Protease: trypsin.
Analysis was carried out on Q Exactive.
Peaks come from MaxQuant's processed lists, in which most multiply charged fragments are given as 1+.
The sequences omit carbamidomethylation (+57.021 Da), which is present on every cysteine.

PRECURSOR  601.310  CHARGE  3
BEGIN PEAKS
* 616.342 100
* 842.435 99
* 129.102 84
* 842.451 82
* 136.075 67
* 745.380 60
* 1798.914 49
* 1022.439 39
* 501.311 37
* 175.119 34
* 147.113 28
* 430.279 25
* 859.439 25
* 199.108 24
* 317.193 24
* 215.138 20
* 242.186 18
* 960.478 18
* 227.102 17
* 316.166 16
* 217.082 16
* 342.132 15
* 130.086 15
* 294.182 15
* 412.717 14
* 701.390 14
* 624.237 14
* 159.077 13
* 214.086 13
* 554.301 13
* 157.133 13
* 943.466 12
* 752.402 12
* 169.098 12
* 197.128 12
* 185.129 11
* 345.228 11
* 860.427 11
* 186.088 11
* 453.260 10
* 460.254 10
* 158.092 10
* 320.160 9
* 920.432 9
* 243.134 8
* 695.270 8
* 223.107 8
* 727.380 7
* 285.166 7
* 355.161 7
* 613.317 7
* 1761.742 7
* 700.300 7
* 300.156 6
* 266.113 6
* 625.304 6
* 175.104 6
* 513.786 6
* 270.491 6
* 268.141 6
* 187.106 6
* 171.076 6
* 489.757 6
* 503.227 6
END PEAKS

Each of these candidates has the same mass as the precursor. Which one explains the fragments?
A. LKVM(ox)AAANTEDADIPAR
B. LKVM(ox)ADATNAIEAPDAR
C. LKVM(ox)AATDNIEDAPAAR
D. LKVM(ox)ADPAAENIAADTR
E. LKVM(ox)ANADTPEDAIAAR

Option E, LKVM(ox)ANADTPEDAIAAR. How many b and y ions does each candidate match? 3 for A, 5 for B, 5 for C, 4 for D and 11 for E.

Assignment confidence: 0.98
Fragment assignments: 158.092 = y1-17, 175.119 = y1, 242.186 = b2, 300.156 = y6-17^2, 317.193 = y3, 342.132 = PED internal, 412.717 = y8-18^2, 430.279 = y4, 501.311 = y5, 616.342 = y6, 727.380 = b7-17, 745.380 = y7, 842.435 = y8, 859.439 = b8, 943.466 = y9, 960.478 = b9